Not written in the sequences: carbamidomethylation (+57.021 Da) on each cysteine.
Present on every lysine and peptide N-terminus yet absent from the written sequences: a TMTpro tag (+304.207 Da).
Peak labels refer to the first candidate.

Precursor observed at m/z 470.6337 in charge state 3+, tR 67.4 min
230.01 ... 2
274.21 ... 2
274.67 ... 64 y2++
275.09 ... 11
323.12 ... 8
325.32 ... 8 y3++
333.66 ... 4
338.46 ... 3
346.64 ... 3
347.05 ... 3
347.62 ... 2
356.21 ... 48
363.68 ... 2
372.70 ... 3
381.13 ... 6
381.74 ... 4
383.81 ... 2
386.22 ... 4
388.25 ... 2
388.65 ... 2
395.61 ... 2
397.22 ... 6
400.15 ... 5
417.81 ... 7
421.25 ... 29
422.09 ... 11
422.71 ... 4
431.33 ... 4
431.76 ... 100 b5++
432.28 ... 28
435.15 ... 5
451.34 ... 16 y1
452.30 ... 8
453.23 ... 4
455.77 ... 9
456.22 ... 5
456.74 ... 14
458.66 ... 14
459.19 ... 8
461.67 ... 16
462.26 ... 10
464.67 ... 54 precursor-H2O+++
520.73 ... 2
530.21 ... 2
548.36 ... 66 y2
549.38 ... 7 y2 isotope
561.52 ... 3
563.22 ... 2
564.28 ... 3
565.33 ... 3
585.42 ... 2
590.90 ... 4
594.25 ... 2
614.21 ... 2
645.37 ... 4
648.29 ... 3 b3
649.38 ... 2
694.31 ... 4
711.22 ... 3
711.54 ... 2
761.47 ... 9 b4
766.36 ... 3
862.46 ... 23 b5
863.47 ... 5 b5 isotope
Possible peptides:
1) TLELTPK - near certain
Mods: only the fixed ones | Monoisotopic mass: 1408.8787 Da | Precursor mass error: +0.4 ppm | Intensity explained: 51% | Source protein: Cytochrome P450 (KY5_6246, A0A291QIF7) | Residues: 136-142 | Organism: Streptomyces formicae | Precursor neutral mass: 1408.879 Da | Residues the ladder does not order: T1-E3

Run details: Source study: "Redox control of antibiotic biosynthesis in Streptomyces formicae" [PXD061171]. The sample comes from Streptomyces formicae. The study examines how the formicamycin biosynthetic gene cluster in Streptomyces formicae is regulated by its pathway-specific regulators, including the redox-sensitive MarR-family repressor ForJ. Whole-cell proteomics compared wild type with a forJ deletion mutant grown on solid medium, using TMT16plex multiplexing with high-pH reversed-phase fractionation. Recorded for this sample: material: whole-cell biomass; medium: SFM agar; time: 5 days growth. Protease used: trypsin. The measurements used Orbitrap Eclipse as the mass spectrometer and CID for fragmentation. Fragments were measured at unit resolution, so match them within 0.5 m/z.